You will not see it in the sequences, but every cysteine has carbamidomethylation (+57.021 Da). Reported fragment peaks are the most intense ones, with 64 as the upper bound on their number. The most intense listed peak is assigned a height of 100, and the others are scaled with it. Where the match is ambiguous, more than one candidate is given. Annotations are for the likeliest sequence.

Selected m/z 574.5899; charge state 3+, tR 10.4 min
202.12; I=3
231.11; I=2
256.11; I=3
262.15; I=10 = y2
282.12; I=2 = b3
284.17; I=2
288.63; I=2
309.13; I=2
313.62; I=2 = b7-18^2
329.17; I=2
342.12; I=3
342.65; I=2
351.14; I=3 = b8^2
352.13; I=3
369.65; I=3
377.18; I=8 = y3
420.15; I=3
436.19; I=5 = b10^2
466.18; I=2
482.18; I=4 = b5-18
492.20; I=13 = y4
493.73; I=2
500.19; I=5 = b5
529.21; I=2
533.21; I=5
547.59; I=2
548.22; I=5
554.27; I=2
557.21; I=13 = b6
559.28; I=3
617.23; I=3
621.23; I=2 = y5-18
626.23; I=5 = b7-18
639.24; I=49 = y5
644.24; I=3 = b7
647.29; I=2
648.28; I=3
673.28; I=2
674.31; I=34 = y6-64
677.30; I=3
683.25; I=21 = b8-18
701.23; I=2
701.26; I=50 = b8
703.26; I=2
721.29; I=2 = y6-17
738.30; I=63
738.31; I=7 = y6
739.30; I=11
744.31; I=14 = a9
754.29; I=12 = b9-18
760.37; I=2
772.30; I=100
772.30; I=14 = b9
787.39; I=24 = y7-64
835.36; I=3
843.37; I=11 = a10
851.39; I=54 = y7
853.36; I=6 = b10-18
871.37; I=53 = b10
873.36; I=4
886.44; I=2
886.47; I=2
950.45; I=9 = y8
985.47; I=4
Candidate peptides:
* HGSMSGSGAVIVM[Oxidation]DDSR [high, 99%]
Modifications: oxidation on M13
Cleavages seen: 12 of 16
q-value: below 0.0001
Organism: Akkermansia muciniphila

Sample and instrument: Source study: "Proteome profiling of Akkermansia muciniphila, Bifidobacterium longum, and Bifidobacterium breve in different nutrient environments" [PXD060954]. The sample was taken from Akkermansia muciniphila ATCC BAA-835. Recorded for this sample: strain: ATCC BAA-835; treatment: monoculture; medium: BHI base medium; material: cell pellet; time: 24 h. The peptides result from digestion with trypsin. Instrument = timsTOF Pro.